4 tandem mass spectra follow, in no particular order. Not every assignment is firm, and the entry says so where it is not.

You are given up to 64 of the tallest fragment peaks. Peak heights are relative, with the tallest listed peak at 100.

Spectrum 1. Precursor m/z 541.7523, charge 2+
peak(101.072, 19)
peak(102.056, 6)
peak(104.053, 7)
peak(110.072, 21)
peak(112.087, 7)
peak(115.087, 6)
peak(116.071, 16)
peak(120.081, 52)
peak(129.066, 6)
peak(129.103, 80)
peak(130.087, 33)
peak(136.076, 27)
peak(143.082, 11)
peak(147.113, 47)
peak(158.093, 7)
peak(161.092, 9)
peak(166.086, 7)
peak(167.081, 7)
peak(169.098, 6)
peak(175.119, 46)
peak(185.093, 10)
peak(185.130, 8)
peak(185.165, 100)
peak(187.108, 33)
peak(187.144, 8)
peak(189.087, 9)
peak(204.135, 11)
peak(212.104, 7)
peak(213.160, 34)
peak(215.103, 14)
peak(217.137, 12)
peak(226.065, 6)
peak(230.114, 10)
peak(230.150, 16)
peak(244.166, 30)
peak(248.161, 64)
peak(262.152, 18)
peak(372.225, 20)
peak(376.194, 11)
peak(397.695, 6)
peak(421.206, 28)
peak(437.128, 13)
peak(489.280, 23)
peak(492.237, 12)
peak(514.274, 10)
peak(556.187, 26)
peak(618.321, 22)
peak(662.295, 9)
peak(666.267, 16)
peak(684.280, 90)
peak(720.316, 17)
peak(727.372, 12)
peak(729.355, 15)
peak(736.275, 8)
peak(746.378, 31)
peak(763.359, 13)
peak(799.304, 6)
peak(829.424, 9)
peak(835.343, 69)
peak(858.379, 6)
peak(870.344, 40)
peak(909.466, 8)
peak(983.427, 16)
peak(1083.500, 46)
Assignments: y1 +K = 147.11 | y2 +T = 248.16 | y6 = 662.30 | y7 +D(+21.98) = 799.30 | y8 +A = 870.34 | y9 +L = 983.43 | b2 +VL = 213.16 | b4 +AD(+21.98) = 421.21 | b7 +PSD = 720.32 | b8 +D = 835.34 | y1-H2O = 129.10 | y1-NH3 = 130.09 | y2-H2O = 230.15 | a2 = 185.17 | D(+21.98)PSD internal = 437.13
Top candidate: VLADPSDDTK with a sodium ion in place of a proton (+21.982 Da); the site is not settled
Assignment confidence: 90%
Neutral mass: 1081.490 Da

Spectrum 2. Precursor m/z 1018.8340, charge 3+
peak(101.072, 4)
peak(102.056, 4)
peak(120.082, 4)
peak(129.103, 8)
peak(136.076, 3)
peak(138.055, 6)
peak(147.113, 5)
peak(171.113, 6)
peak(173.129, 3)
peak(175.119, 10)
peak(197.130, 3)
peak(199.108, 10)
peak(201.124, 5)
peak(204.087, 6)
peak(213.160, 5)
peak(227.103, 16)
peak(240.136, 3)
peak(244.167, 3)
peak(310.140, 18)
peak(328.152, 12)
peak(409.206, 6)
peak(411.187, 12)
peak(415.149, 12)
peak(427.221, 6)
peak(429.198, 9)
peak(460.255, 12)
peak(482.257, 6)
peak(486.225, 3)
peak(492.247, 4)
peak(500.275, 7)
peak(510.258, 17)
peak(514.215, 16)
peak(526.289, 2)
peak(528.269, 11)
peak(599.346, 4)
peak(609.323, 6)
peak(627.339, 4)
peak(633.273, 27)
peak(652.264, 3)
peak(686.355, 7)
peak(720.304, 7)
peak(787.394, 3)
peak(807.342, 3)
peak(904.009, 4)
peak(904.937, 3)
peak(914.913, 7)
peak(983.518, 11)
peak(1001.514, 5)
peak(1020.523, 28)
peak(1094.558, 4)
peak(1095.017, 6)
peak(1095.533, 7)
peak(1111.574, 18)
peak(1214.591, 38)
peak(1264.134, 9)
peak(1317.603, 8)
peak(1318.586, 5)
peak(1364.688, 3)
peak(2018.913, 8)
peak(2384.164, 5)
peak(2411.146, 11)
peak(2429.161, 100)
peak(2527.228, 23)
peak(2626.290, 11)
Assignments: y1 +R = 175.12 | y4 +PTS = 460.26 | y6 +PE = 686.36 | y7 +T = 787.39 | y9 +PV = 983.52 | y10 +Q = 1111.57 | y20 2+ = 1095.02 | y23 2+ +PAA = 1214.59 | y24 +V = 2527.23 | y24 2+ = 1264.13 | y25 +V = 2626.29 | b2 +TP = 199.11 | b3 +E = 328.15 | b4 +T = 429.20 | b5 +V = 528.27 | b6 +V = 627.34 | y10-NH3 = 1094.56 | y23-NH3 = 2411.15 | b3-H2O = 310.14 | b4-H2O = 411.19 | b5-H2O = 510.26 | b6-H2O = 609.32 | a2 = 171.11 | a5 = 500.28 | a6 = 599.35 | TV-CO internal = 173.13 | VP internal = 197.13 | TV internal = 201.12 | PE internal = 227.10 | PAA internal = 240.14 | PETV internal = 427.22 | PETVV internal = 526.29 | Imm-Q = 101.07 | Imm-E = 102.06
Top candidate: TPETVVPAAPELQPSTSTDQPVTPEPTSR and a sodium ion in place of a proton (+21.982 Da), position not fixed by the fragments
Assignment confidence: 40%
Not ruled out: another sequence or form, probability 60%
Neutral mass: 3053.480 Da

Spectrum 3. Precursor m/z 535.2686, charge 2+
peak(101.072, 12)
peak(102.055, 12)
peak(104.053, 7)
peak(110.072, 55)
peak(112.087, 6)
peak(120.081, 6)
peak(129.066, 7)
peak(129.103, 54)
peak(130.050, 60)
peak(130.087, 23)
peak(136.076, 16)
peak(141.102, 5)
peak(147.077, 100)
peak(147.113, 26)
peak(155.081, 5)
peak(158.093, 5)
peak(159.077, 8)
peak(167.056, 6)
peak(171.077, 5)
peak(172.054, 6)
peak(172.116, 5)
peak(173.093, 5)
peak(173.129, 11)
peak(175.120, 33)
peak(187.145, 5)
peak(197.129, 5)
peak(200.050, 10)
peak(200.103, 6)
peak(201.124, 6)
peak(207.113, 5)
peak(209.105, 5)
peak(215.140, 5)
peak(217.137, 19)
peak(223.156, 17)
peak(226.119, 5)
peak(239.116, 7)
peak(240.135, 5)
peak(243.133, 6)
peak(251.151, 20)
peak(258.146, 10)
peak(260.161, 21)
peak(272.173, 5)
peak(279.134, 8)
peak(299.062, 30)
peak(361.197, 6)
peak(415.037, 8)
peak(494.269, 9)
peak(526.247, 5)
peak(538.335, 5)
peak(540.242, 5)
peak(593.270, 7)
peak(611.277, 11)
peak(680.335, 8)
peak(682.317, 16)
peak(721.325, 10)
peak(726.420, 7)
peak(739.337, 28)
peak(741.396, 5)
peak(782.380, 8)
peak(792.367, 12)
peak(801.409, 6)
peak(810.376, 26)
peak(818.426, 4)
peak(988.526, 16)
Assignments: y1 +Q = 147.08 | y2 +L = 260.16 | b2 +HT = 239.12 | b5 +TEA = 540.24 | b6 +A = 611.28 | b7 +A = 682.32 | b8 +G = 739.34 | b9 +A = 810.38 | y1-H2O = 129.07 | y1-NH3 = 130.05 | y2-NH3 = 243.13 | b6-H2O = 593.27 | b8-H2O = 721.33 | b9-H2O = 792.37 | a9 = 782.38 | AAG internal = 200.10 | Imm-Q = 101.07 | Imm-E = 102.06 | Imm-H = 110.07
Top candidate: HTTEAAAGALQ
Assignment confidence: 99%
Cleavages seen: 7 of 10 | Protein match: Plakophilin-3 (PKP3, Q9Y446) | Location: 623-633 | Neutral mass: 1068.523 Da | Cleavage: one end was not made by the enzyme

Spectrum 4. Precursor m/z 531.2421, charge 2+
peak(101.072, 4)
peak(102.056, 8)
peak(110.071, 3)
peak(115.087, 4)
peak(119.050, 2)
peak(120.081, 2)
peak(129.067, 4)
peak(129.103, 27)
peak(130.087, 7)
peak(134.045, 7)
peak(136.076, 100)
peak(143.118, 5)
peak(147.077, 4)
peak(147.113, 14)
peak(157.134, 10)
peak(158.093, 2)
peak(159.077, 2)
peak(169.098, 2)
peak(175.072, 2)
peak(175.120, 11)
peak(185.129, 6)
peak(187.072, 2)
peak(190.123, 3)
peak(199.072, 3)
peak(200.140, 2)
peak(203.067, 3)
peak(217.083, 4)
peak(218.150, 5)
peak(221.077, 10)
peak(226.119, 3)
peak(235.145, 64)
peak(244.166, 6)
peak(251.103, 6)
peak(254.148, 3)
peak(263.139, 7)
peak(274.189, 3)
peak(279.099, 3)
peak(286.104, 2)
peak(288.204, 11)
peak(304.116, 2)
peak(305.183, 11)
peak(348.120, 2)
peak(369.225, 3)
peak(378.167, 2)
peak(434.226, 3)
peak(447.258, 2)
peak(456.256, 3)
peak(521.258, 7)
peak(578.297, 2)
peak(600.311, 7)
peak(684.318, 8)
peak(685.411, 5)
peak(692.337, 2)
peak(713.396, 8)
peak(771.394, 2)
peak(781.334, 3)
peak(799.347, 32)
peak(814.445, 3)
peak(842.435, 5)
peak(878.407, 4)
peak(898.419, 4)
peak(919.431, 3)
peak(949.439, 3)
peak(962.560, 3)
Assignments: y1 +K = 147.11 | y2 +A = 218.15 | y3 +S = 305.18 | y4 +E = 434.23 | y5 +S = 521.26 | y6 +Y = 684.32 | y7 +D = 799.35 | y8 +V = 898.42 | b2 +YV = 263.14 | b3 +D = 378.17 | y1-H2O = 129.10 | y1-NH3 = 130.09 | y2-H2O = 200.14 | y7-H2O = 781.33 | a2 = 235.15 | SA internal = 159.08 | SE-H2O internal = 199.07 | SE internal = 217.08 | YS internal = 251.10 | DY internal = 279.10 | SES-H2O internal = 286.10 | SES internal = 304.12 | Imm-E = 102.06 | Imm-Y = 136.08
Top candidate: YVDYSESAK
Assignment confidence: 99%
Cleavages seen: 8 of 8 | Protein match: H/ACA ribonucleoprotein complex subunit DKC1 (DKC1, O60832) | Location: 416-424 | Neutral mass: 1060.470 Da | Cleavage: one end was not made by the enzyme

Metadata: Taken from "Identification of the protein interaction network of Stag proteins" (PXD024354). The origin of the sample is Homo sapiens. The study maps chromatin-bound STAG1 (SA1) interaction partners in HCT116 cells with and without acute auxin-induced RAD21 (cohesin) degradation. SA1 immunoprecipitations from untreated, auxin-treated, control siRNA and SA1 siRNA cells, plus IgG mock pulldowns, were compared by label-free quantification in three biological replicates. Proteolytic enzyme: trypsin. The mass spectrometer was Q Exactive. Note that fragments of known charge are reported as if singly charged.